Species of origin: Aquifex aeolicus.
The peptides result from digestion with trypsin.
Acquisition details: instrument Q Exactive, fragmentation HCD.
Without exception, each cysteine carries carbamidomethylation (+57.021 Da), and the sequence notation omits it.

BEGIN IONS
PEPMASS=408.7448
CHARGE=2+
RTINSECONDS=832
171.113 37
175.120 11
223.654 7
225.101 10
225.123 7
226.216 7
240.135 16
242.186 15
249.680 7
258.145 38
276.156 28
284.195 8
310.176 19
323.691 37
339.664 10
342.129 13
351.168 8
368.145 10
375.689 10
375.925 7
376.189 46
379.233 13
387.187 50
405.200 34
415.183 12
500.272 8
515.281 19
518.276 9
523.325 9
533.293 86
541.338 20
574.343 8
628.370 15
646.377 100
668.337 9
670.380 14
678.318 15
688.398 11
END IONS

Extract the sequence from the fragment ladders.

Charge 2+ and m/z 408.7448 put the neutral mass of the precursor at 815.475 Da.

Take water plus a proton (19.018) as the start and read the y series from the C-terminus:
y2 276.156: +257.138 = a gap consistent with E + K, or R + T
y3 405.200: +129.044 = E
y4 533.293: +128.093 = K
y5 646.377: +113.084 = L/I
Delta mass, final y ion to intact peptide (MH+): 170.11 = a gap consistent with A + V, or G + L/I

Here is the b series, read from the N-terminus and starting from a proton (1.007):
b2 171.113: +170.106 = a gap consistent with A + V, or G + L/I
b3 284.195: +113.082 = L/I
b5 541.338: +257.143 = a gap consistent with E + K, or R + T
b6 670.380: +129.042 = E
Mass difference, last b ion to MH+ minus H2O: 128.09 = K

Together the steps give <170.106>LKEEK, with each open stretch written as its mass. L stands for leucine or isoleucine, which have the same mass.

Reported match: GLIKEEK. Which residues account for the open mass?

GL weighs 170.106, for the gap of 170.106.
Calculated mass 815.475 Da; observed 815.475 Da.

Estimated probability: 99%
Matched peaks: b2 171.11, IK internal 242.19, y2-H2O 258.15, y2 276.16, b3 284.20, y5++ 323.69, y3-H2O 387.19, y3 405.20, IKEE internal 500.27, y4-H2O 515.28, b5-H2O 523.33, y4 533.29, b5 541.34, y5-H2O 628.37, y5 646.38, b6 670.38